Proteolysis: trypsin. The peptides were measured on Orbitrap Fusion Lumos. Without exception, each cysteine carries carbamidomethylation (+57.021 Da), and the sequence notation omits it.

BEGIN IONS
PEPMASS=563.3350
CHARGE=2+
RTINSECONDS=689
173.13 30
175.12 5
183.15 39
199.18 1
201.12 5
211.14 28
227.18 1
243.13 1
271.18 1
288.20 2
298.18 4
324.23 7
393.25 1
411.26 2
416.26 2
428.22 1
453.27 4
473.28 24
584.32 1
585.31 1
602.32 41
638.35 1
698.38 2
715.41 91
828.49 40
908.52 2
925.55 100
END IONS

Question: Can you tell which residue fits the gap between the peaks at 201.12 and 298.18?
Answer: Measured gap 97.06 versus residue mass 97.05: a match to proline (P).

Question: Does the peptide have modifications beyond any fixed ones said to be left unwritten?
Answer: No reportable modification.

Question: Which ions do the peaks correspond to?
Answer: 175.12 = y1 +R; 288.20 = y2 +I; 416.26 = y3 +Q; 473.28 = y4 +G; 602.32 = y5 +E; 715.41 = y6 +L; 828.49 = y7 +L; 925.55 = y8 +P; 201.12 = b2 +SL; 298.18 = b3 +P; 411.26 = b4 +L; 271.18 = y2-NH3; 584.32 = y5-H2O; 698.38 = y6-NH3; 908.52 = y8-NH3; 393.25 = b4-H2O; 173.13 = a2; 183.15 = internal LP-CO; 199.18 = internal LL-CO; 211.14 = internal LP; 227.18 = internal LL; 243.13 = internal LE; 324.23 = internal LPL; 428.22 = internal LEGQ; 453.27 = internal PLLE; 638.35 = internal PLLEGQ

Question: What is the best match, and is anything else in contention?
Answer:
* SLPLLEGQIR	very high, 99%

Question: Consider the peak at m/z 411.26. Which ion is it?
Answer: The peak at m/z 411.26 belongs to b4, i.e. the first 4 residues (SLPL), charge 1+.